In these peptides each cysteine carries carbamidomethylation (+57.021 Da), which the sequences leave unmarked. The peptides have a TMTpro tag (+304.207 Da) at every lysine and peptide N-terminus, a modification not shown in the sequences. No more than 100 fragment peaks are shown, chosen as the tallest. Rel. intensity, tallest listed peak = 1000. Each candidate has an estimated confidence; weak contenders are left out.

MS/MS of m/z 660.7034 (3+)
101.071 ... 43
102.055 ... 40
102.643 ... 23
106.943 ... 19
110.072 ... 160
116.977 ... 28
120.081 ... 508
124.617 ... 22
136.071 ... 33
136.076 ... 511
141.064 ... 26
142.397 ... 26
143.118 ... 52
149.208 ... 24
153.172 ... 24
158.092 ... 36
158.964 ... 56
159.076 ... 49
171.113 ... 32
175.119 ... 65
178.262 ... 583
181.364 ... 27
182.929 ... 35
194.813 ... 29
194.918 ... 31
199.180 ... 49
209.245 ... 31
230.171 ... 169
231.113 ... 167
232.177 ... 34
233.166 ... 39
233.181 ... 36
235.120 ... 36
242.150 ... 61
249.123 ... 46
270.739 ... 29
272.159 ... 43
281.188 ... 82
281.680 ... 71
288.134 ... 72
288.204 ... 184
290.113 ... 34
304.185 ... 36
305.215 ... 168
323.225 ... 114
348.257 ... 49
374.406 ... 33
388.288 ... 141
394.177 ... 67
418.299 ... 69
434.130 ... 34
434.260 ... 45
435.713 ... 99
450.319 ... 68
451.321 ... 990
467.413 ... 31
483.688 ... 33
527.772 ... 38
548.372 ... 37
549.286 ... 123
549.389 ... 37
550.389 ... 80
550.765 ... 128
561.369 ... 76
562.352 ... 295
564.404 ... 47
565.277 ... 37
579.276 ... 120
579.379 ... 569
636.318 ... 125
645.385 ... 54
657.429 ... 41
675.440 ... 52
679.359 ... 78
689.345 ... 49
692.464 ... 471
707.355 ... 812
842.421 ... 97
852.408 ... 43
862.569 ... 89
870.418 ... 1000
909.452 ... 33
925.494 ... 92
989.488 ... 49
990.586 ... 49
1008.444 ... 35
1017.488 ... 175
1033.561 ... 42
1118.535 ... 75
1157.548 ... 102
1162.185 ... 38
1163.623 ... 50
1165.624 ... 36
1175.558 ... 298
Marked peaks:
451.321	y1
579.379	y2
692.464	y3
862.569	y5
434.260	b1
549.286	b2
636.318	b3
707.355	b4
870.418	b5
1017.488	b6
1118.535	b7
1175.558	b8
561.369	y2-H2O
562.352	y2-NH3
281.680	y2-NH3++
675.440	y3-NH3
689.345	b4-H2O
852.408	b5-H2O
1157.548	b8-H2O
679.359	a4
842.421	a5
989.488	a6
143.118	internal GI-CO
159.076	internal SA
171.113	internal GI
231.113	internal FT-H2O
242.150	internal LQ
249.123	internal FT
272.159	internal TGI
101.071	Q immonium
102.055	E immonium
120.081	F immonium
136.076	Y immonium
305.215	tag ion
Peptide call: EDSAYFTGILQK, 0.99
Formula: C78[13C]14H144N16[15N]4O27 | Calculated mass: 1979.0861 Da | Mass error: +1.2 ppm | Bond coverage: 11 of 11 | Species: Mus musculus | Measured neutral mass: 1979.088 Da | Order taken from the database: none

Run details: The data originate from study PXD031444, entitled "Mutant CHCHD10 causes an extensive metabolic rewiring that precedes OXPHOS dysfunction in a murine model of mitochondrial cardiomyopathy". The sample comes from Mus musculus. Sample conditions: material: heart. The digest was prepared with trypsin. Fragmentation: HCD; instrument: Orbitrap Fusion Lumos.